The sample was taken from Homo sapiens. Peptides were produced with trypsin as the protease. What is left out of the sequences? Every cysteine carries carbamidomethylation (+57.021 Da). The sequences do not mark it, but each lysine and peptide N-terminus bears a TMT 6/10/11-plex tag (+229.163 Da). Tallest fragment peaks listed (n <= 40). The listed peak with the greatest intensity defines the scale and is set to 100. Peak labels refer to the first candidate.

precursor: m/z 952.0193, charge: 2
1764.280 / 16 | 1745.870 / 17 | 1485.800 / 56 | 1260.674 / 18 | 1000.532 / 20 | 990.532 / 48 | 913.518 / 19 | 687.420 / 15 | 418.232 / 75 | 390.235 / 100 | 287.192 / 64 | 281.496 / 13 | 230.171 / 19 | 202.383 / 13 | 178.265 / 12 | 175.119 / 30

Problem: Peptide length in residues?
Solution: 15 residues long.

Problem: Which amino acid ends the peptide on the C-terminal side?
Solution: Arginine (R)

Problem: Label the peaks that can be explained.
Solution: 175.119 y1 +R, 687.420 y6, 913.518 y8 +PE, 1000.532 y9 +S, 1260.674 y11 +FL, 1485.800 y13 +PQ, 287.192 b1 +G, 418.232 b2 +M, 990.532 b7, 390.235 a2, 230.171 whole tag

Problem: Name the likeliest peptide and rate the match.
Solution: GMPQFLSPEAQSLLR
Estimated confidence: 99%
Also possible: n/a

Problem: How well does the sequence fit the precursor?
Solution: A theoretical m/z of 952.0191 puts the error at +0.2 ppm.

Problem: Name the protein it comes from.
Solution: Ribosomal protein S6 kinase alpha-3 (RPS6KA3, P51812), residues 286 to 300.

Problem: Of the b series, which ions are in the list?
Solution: b1, b2 and b7.

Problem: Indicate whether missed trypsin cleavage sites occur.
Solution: Zero.